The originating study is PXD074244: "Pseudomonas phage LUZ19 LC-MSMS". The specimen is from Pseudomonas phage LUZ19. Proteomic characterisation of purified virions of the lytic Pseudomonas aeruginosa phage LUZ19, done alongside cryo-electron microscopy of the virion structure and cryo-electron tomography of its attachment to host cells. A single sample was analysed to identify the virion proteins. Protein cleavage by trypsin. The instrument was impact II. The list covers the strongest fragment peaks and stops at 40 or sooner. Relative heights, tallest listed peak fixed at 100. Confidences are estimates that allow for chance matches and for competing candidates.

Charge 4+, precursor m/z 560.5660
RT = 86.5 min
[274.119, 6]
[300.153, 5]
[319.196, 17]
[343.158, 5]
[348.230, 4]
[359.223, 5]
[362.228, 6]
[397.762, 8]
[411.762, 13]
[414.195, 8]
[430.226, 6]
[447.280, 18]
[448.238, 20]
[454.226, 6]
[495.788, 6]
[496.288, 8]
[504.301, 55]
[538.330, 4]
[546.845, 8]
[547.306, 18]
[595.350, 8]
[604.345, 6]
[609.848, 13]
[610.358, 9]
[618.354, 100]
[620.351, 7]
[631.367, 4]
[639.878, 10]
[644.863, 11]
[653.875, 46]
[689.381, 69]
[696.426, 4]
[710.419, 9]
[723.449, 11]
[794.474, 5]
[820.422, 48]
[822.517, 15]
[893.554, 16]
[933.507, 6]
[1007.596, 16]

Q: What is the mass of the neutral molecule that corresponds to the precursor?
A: By the relation M = (m/z − 1.00728) × 4, M is 2238.235 Da.

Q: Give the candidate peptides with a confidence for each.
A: KVRPELVANLDALMAAVETAK (0.99)

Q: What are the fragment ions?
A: 274.12 is MAA internal, 300.15 is LDA internal, 319.20 is y3, 343.16 is NLD internal, 362.23 is b6 2+, 411.76 is b7 2+, 414.20 is ANLD internal, 430.23 is y4-H2O, 447.28 is b8 2+, 448.24 is y4, 495.79 is b9-NH3 2+, 496.29 is RPEL internal, 504.30 is b9 2+, 547.31 is y5, 609.85 is b11-NH3 2+, 653.88 is b12 2+, 689.38 is y7, 710.42 is b13 2+, 723.45 is b6, 820.42 is y8, 822.52 is b7, 893.55 is b8, 933.51 is y9, 1007.60 is b9

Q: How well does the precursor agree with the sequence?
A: Computed m/z 560.5674, giving -2.5 ppm error.

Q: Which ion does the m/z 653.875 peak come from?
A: m/z 653.875 is assigned as b12 2+, that is, the first 12 residues (KVRPELVANLDA), charge 2+.

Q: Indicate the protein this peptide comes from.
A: Phage particle protein (gp48, A9J7E5), residues 56 to 76.